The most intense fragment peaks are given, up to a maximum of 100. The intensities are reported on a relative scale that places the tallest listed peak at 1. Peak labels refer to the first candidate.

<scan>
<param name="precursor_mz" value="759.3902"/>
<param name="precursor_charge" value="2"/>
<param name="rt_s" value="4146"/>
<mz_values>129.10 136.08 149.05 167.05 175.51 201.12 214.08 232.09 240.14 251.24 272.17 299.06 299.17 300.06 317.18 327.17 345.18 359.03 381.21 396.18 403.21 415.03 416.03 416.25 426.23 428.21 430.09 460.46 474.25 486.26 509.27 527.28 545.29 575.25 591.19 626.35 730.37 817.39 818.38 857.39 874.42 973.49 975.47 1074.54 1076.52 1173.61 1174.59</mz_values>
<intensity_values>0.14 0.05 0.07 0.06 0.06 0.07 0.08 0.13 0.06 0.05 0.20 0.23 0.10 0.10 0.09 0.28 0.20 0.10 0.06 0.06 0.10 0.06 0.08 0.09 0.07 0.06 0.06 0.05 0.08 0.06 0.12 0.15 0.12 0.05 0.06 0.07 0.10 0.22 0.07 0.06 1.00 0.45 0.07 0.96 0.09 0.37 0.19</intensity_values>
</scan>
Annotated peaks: 272.17 (y2); 403.21 (y3); 474.25 (y4); 730.37 (y7); 817.39 (y8); 874.42 (y9); 1074.54 (y11); 1173.61 (y12); 232.09 (b3); 345.18 (b4); 545.29 (b6); 973.49 (b11); 857.39 (y9-NH3); 214.08 (b3-H2O); 327.17 (b4-H2O); 426.23 (b5-H2O); 527.28 (b6-H2O); 626.35 (b7-H2O); 317.18 (a4); 201.12 (internal SI)
Candidate sequences:
- SGSIVTVGSNAAAMPR | near certain, 99%
Mods: none | Monoisotopic mass: 1516.7668 Da | Precursor error: -0.6 ppm | Share of listed intensity explained: 68% | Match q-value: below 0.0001 | Species: Bacillus atrophaeus | Order not shown by the fragments: S1-S3, N10-A11, P15-R16

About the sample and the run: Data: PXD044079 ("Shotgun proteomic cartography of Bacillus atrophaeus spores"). Taxon: Bacillus atrophaeus ATCC 9372. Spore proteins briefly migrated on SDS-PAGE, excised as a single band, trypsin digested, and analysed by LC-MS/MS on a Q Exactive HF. The sample: strain: ATCC 9372; material: spores; extract: SDS-PAGE single band, trypsin digest. Peptides were produced with trypsin as the protease. Data acquired on Q Exactive HF.